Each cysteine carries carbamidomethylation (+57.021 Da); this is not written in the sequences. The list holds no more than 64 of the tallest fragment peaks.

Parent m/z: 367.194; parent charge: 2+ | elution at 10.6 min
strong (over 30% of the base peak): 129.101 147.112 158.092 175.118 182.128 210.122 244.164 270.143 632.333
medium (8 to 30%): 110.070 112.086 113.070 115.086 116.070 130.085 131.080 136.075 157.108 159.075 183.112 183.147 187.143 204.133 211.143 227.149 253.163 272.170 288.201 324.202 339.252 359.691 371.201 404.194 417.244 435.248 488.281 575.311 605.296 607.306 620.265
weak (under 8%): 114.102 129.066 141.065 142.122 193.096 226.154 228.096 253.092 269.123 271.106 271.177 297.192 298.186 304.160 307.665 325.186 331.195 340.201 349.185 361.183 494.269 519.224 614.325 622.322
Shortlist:
#1 TGSAELR, probability 98%
Modified residues: none
Molecular formula: C29H52N10O12
Monoisotopic mass: 732.3766 Da
Intensity explained: 26%
Bond coverage: 6 of 6
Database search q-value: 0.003
Stretches of unproven order: none
Peak annotations: imm R-NH3 (112.086), a2 (131.080), b2-H2O (141.065), y1-H2O (157.108), y1-NH3 (158.092), b2 (159.075), y1 (175.118), b3-H2O (228.096), y2-NH3 (271.177), y2 (288.201), y6-H2O^2 (307.665), y3 (417.244), y4 (488.281), y5 (575.311), y6-H2O (614.325), y6 (632.333)

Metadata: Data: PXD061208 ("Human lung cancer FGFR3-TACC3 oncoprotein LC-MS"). The material is from Homo sapiens. Digestion enzyme: trypsin. Instrument = Orbitrap Exploris 480; fragmentation = HCD.